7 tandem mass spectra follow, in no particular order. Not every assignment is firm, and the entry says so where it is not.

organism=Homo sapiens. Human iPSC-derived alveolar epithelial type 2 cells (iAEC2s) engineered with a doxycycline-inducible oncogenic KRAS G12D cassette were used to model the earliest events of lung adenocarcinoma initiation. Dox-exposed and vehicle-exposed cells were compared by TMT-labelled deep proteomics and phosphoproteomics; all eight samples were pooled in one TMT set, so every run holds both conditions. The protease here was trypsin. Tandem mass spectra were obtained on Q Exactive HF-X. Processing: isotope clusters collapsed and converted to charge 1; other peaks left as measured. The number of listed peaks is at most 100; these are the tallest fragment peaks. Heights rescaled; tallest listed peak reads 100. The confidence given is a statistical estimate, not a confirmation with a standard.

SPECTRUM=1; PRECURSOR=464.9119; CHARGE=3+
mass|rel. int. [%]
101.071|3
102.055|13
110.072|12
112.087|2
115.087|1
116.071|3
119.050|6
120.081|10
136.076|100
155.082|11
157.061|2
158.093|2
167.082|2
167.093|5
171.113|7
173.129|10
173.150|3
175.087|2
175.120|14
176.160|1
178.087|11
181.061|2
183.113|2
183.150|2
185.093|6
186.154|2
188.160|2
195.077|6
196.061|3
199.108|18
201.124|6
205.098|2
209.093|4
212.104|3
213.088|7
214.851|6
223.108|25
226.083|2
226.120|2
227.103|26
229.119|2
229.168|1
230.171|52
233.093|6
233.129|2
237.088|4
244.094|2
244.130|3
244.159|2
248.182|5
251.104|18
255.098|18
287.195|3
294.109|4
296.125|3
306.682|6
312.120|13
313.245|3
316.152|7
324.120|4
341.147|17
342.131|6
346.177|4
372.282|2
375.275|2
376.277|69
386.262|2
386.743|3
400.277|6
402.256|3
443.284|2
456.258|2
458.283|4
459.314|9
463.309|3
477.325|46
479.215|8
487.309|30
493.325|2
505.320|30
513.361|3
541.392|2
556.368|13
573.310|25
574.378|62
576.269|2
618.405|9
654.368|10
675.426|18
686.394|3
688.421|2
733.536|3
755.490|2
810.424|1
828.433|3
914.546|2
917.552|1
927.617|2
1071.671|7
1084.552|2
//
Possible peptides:
1) YSLDPENPTK[TMT6plex], 0.99
Modified residues: a TMT 6/10/11-plex tag on K10; Order taken from the database: Y1-S2, L3-D4
Peak labels: 102.055 (imm(E)) | 136.076 (imm(Y)) | 223.108 (a2) | 230.171 (cleaved tag) | 233.093 (b2-H2O) | 251.104 (b2) | 316.152 (SLD internal) | 324.120 (DPE-H2O internal) | 341.147 (PEN internal) | 342.131 (DPE internal) | 346.177 (b3-H2O) | 376.277 (y1) | 459.314 (y2-H2O) | 477.325 (y2) | 479.215 (b4) | 556.368 (y3-H2O) | 574.378 (y3) | 576.269 (b5) | 688.421 (y4)

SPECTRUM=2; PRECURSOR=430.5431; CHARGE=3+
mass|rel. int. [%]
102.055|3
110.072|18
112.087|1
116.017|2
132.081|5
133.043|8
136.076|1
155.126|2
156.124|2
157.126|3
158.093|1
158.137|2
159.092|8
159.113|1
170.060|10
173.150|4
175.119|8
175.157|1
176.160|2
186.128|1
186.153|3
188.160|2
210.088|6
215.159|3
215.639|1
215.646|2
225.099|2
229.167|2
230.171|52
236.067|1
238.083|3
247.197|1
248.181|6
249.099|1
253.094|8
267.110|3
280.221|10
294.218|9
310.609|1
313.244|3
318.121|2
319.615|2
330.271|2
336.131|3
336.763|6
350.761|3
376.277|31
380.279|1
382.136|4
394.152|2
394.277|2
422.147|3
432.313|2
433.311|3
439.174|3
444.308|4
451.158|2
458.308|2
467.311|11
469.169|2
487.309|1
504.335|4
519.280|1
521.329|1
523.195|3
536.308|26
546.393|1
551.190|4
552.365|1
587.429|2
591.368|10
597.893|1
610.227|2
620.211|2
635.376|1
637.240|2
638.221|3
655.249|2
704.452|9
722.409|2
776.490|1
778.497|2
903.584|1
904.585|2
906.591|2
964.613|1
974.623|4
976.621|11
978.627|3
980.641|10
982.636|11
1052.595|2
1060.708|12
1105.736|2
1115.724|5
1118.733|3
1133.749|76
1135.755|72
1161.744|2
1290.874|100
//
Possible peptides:
1) WDHESVC[Carbamidomethyl]K[TMT6plex], 0.85
Modified residues: carbamidomethylation on C7 and a TMT 6/10/11-plex tag on K8; Order taken from the database: W1-H3
Peak labels: 102.055 (imm(E)) | 110.072 (imm(H)) | 133.043 (imm(C(cam))) | 159.092 (imm(W)) | 230.171 (cleaved tag) | 376.277 (y1) | 439.174 (b3) | 519.280 (y2-NH3) | 536.308 (y2) | 635.376 (y3) | 637.240 (b5-H2O) | 655.249 (b5) | 722.409 (y4)

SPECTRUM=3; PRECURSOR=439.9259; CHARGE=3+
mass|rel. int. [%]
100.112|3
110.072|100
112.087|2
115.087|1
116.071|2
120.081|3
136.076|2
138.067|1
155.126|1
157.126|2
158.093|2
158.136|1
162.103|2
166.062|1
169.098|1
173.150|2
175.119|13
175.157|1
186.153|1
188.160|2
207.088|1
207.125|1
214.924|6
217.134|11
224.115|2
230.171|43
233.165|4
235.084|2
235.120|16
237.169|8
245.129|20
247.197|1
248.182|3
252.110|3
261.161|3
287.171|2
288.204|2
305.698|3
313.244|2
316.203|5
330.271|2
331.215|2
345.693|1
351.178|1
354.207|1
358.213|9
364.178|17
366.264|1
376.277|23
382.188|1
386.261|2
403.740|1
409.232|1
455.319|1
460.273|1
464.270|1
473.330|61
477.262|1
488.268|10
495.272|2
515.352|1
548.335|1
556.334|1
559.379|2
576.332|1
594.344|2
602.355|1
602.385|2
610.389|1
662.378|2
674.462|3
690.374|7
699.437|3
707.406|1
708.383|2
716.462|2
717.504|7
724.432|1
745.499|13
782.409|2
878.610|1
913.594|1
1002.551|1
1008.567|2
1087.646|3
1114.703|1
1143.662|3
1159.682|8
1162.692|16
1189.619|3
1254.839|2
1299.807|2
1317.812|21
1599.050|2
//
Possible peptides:
1) HPFIVNHPK[TMT6plex], 0.99
Modified residues: a TMT 6/10/11-plex tag on K9; Order taken from the database: H1-P2
Peak labels: 110.072 (imm(H)) | 120.081 (imm(F)) | 207.125 (a2) | 217.134 (PF-CO internal) | 224.115 (NH-CO internal) | 230.171 (cleaved tag) | 233.165 (FI-CO internal) | 235.120 (b2) | 237.169 (y2++) | 245.129 (PF internal) | 252.110 (NH internal) | 261.161 (FI internal) | 305.698 (y3++) | 345.693 (b6-H2O++) | 351.178 (VNH internal) | 354.207 (y4-NH3++) | 358.213 (PFI internal) | 364.178 (b3-H2O) | 376.277 (y1) | 382.188 (b3) | 403.740 (y5-NH3++) | 455.319 (y2-H2O) | 473.330 (y2) | 477.262 (b4-H2O) | 495.272 (b4) | 576.332 (b5-H2O) | 594.344 (b5) | 610.389 (y3) | 690.374 (b6-H2O) | 707.406 (y4-NH3) | 708.383 (b6) | 724.432 (y4)

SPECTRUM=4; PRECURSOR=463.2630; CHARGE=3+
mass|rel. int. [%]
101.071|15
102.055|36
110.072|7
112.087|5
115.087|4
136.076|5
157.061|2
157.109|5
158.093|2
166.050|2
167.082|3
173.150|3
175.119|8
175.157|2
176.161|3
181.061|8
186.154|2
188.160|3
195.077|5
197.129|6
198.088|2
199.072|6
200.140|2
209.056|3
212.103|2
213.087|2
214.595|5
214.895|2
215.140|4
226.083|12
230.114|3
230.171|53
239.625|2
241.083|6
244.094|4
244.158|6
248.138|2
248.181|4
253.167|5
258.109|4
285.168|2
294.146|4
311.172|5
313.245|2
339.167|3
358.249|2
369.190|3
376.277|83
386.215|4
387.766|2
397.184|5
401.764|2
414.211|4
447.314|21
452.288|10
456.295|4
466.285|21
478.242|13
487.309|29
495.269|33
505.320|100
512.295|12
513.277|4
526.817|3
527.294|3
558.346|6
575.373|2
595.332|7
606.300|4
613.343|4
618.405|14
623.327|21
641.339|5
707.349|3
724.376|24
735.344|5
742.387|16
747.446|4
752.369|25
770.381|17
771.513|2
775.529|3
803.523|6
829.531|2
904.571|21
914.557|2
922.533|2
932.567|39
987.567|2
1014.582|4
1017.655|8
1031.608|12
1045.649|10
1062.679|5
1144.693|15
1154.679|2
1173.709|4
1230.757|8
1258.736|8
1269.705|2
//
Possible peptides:
1) ENLRQEIEK[TMT6plex], 0.99
Modified residues: a TMT 6/10/11-plex tag on K9; Order taken from the database: none
Peak labels: 101.071 (imm(Q)) | 102.055 (a1) | 112.087 (imm(R-NH3)) | 226.083 (b2-H2O) | 230.114 (QE-CO internal) | 230.171 (cleaved tag) | 244.094 (b2) | 244.158 (y2-H2O++) | 248.138 (b4-H2O++) | 253.167 (y2++) | 258.109 (QE internal) | 285.168 (RQ internal) | 339.167 (b3-H2O) | 376.277 (y1) | 414.211 (RQE internal) | 487.309 (y2-H2O) | 495.269 (b4-H2O) | 505.320 (y2) | 512.295 (NLRQ internal) | 513.277 (b4) | 527.294 (LRQE internal) | 613.343 (a5) | 618.405 (y3) | 623.327 (b5-H2O) | 641.339 (b5) | 742.387 (a6) | 747.446 (y4) | 752.369 (b6-H2O) | 770.381 (b6) | 1014.582 (y6-NH3) | 1031.608 (y6) | 1144.693 (y7) | 1258.736 (y8)

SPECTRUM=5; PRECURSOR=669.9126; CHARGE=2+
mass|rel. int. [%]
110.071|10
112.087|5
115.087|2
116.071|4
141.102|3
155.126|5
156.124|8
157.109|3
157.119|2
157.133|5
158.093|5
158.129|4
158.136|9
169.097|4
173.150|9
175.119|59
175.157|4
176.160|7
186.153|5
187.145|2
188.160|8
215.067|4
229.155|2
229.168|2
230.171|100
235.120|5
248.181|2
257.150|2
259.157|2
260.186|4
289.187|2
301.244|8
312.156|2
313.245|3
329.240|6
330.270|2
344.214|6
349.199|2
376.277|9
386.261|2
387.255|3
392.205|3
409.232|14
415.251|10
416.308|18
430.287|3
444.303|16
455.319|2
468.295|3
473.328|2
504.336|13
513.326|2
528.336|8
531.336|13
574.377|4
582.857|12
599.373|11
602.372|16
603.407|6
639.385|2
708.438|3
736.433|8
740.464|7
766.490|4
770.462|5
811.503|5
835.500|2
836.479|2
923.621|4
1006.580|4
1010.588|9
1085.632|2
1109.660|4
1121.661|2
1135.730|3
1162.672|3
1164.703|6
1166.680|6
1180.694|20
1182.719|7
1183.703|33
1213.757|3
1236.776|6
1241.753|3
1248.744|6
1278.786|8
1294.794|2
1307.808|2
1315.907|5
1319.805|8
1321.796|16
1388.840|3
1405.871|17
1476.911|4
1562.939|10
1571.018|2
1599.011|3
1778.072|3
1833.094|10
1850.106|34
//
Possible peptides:
1) [TMT6plex]-NALAHVGAK[TMT6plex], 0.80
Peak labels: 110.071 (imm(H)) | 230.171 (cleaved tag) | 344.214 (b1) | 376.277 (y1) | 387.255 (a2) | 415.251 (b2) | 430.287 (y2-NH3) | 504.336 (y3) | 528.336 (b3) | 599.373 (b4) | 603.407 (y4) | 708.438 (a5) | 736.433 (b5) | 740.464 (y5) | 811.503 (y6) | 835.500 (b6)

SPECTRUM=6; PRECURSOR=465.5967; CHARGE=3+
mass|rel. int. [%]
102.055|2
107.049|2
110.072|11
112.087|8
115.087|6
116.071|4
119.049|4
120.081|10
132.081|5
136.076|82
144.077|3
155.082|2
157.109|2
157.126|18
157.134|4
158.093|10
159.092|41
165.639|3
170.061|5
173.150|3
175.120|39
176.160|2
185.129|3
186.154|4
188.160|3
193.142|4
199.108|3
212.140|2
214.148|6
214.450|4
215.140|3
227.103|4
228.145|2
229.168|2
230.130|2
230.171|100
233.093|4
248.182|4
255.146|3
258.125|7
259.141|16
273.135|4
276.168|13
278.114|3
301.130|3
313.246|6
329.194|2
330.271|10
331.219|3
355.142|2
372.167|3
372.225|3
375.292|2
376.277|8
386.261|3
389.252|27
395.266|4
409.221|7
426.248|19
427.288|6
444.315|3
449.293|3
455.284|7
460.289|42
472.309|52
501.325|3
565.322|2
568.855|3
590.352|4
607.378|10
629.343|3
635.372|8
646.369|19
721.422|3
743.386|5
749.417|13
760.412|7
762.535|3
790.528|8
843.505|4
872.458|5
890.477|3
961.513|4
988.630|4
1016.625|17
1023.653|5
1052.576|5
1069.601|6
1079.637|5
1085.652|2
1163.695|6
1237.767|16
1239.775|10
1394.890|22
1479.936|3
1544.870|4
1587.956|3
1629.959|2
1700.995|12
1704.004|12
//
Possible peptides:
1) K[TMT6plex]NYNWAITR, 0.98
Modified residues: a TMT 6/10/11-plex tag on K1; Order taken from the database: K1-N2
Peak labels: 112.087 (imm(R-NH3)) | 136.076 (imm(Y)) | 157.109 (y1-H2O) | 157.134 (AI-CO internal) | 158.093 (y1-NH3) | 159.092 (imm(W)) | 175.120 (y1) | 185.129 (AI internal) | 215.140 (IT internal) | 228.145 (b2-NH3++) | 230.130 (WA-CO internal) | 230.171 (cleaved tag) | 258.125 (WA internal) | 259.141 (y2-NH3) | 273.135 (NW-CO internal) | 276.168 (y2) | 278.114 (NY internal) | 301.130 (NW internal) | 330.271 (a1) | 372.167 (NWA internal) | 372.225 (y3-NH3) | 389.252 (y3) | 444.315 (a2) | 455.284 (b2-NH3) | 460.289 (y4) | 472.309 (b2) | 607.378 (a3) | 629.343 (y5-NH3) | 635.372 (b3) | 646.369 (y5) | 721.422 (a4) | 743.386 (y6-NH3) | 749.417 (b4) | 760.412 (y6)

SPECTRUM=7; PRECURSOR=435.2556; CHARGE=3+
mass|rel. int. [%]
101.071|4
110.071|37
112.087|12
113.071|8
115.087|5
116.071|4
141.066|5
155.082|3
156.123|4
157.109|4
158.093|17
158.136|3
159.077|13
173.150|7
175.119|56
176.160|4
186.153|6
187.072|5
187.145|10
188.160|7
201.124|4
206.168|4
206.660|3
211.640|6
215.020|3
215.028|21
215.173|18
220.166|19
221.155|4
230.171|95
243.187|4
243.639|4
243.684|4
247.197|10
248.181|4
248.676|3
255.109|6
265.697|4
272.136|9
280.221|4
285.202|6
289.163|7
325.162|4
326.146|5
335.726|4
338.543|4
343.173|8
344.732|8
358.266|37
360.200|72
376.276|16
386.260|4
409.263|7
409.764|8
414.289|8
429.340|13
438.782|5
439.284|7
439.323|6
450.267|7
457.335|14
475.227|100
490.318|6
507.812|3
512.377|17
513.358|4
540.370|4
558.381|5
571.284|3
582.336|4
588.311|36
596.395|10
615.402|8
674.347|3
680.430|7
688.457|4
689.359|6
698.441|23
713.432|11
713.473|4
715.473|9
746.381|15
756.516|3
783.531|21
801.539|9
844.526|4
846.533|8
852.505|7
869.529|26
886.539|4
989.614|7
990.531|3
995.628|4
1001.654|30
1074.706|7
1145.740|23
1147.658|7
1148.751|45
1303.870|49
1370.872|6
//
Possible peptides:
1) [TMT6plex]-KVTGTLDANR, 0.75
2) K[TMT6plex]VTGTLDANR, 0.20
Peak labels (top candidate): 112.087 (imm(R-NH3)) | 157.109 (y1-H2O) | 158.093 (y1-NH3) | 175.119 (y1) | 220.166 (b2-H2O++) | 230.171 (cleaved tag) | 272.136 (y2-NH3) | 289.163 (y2) | 343.173 (y3-NH3) | 358.266 (b1) | 360.200 (y3) | 429.340 (a2) | 439.323 (b2-H2O) | 457.335 (b2) | 475.227 (y4) | 540.370 (b3-H2O) | 558.381 (b3) | 571.284 (y5-NH3) | 588.311 (y5) | 615.402 (b4) | 689.359 (y6) | 698.441 (b5-H2O) | 746.381 (y7)